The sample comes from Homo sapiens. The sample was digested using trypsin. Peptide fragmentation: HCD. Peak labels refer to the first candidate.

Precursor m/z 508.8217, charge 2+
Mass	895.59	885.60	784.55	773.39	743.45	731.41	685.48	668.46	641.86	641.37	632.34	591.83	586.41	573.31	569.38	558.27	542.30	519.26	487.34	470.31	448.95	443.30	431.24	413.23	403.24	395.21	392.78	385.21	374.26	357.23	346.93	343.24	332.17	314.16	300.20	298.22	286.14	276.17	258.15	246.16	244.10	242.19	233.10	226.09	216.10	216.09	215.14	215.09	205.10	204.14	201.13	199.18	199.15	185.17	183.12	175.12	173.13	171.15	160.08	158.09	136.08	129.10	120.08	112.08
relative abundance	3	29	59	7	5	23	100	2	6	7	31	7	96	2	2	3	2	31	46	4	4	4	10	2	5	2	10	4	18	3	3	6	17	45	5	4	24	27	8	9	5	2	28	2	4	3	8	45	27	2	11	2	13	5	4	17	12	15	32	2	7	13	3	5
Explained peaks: 158.09: y1-NH3 | 171.15: internal-VV-CO | 173.13: internal-TV-CO | 175.12: y1 | 183.12: internal-TV-H2O | 199.15: internal-VV | 201.13: internal-TV | 205.10: a2 | 215.09: b2-H2O | 233.10: b2 | 242.19: internal-LK | 246.16: y2 | 298.22: internal-VVV | 300.20: internal-TVV | 314.16: b3-H2O | 332.17: b3 | 343.24: y6^2 | 357.23: y3-NH3 | 374.26: y3 | 392.78: y7^2 | 403.24: a4 | 413.23: b4-H2O | 431.24: b4 | 443.30: y8^2 | 470.31: y4-NH3 | 487.34: y4 | 569.38: y5-NH3 | 586.41: y5 | 668.46: y6-NH3 | 685.48: y6 | 784.55: y7 | 885.60: y8
Sequence: MTVVVLKAR
ID confidence: very strong
Modified residues: none
Chemical formula: C45H85N13O11S
Monoisotopic mass: 1015.6212 Da
Share of listed intensity explained: 69%
Bonds covered: 8 of 8
Protein match: Synaptotagmin-11 (SYT11, Q9BT88)
Species: Homo sapiens